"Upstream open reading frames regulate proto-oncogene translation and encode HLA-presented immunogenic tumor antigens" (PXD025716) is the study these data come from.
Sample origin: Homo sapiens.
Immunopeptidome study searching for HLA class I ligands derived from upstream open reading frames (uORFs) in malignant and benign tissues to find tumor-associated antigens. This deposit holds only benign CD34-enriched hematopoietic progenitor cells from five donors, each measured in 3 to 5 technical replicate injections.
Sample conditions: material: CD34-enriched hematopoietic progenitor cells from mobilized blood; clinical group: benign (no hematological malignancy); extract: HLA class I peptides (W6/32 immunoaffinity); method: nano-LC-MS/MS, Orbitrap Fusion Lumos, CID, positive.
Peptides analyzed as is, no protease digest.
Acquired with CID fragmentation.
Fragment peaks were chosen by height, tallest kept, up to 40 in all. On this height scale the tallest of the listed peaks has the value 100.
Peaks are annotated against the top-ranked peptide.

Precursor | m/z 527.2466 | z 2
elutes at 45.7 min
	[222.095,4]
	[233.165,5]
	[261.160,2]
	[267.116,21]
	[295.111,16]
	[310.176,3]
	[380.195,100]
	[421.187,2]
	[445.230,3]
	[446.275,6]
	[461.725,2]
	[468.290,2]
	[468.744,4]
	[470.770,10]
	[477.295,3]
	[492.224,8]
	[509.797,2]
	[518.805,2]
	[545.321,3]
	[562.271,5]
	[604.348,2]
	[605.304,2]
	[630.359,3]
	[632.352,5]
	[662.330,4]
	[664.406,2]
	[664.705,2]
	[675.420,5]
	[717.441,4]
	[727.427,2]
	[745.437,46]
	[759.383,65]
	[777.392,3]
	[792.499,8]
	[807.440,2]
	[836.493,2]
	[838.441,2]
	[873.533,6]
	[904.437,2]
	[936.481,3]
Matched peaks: a2+ at 267.12, b2+ at 295.11, y7++ at 380.20, y3+ at 421.19, y8++ at 461.73, y4+ at 492.22, b5+ at 562.27, y5+ at 605.30, y6+ at 662.33, y7+ at 759.38, b8+ at 904.44
Putative peptide: MYPGIADRM (0.99)
Theoretical neutral mass: 1052.4783 Da
Bond coverage: 7 of 8
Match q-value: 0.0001
Precursor neutral mass: 1052.479 Da
Residues the ladder does not order: D7-R8